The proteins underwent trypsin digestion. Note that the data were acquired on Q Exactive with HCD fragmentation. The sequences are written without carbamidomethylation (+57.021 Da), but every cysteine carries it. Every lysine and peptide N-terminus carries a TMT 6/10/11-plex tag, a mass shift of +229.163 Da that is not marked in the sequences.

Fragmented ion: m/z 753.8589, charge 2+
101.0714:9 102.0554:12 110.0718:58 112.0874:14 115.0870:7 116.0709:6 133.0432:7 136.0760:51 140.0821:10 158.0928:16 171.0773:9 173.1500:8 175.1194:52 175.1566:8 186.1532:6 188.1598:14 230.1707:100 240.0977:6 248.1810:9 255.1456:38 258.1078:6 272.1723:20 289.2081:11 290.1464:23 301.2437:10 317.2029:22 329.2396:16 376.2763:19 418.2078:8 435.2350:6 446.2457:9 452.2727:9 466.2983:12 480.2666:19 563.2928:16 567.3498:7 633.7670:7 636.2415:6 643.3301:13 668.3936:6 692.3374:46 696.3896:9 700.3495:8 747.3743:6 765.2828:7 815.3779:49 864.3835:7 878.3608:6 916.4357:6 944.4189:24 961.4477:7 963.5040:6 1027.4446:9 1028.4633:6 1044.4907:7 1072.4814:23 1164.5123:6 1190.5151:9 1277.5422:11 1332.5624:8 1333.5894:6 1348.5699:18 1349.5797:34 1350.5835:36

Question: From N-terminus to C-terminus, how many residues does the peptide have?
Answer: Peptide length = 10 residues.

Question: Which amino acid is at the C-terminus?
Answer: Arginine, symbol R.

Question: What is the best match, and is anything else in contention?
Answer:
1) SYYGDEQYPR (99%)

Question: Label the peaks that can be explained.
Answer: y1 at 175.12, y2 at 272.17, y3 at 435.24, y4 at 563.29, y5 at 692.34, y7 at 864.38, y8 at 1027.44, y9 at 1190.52, b1 at 317.20, b2 at 480.27, b3 at 643.33, b4 at 700.35, b5 at 815.38, b6 at 944.42, b7 at 1072.48, y1-NH3 at 158.09, y2-NH3 at 255.15, y3-NH3 at 418.21, a1 at 289.21, a2 at 452.27, a7 at 1044.49, EQ-H2O internal at 240.10, EQ internal at 258.11, immonium Q at 101.07, immonium E at 102.06, immonium R-NH3 at 112.09, immonium Y at 136.08, intact tag at 230.17

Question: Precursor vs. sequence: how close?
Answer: With a calculated m/z of 753.8568, the error comes to +2.8 ppm.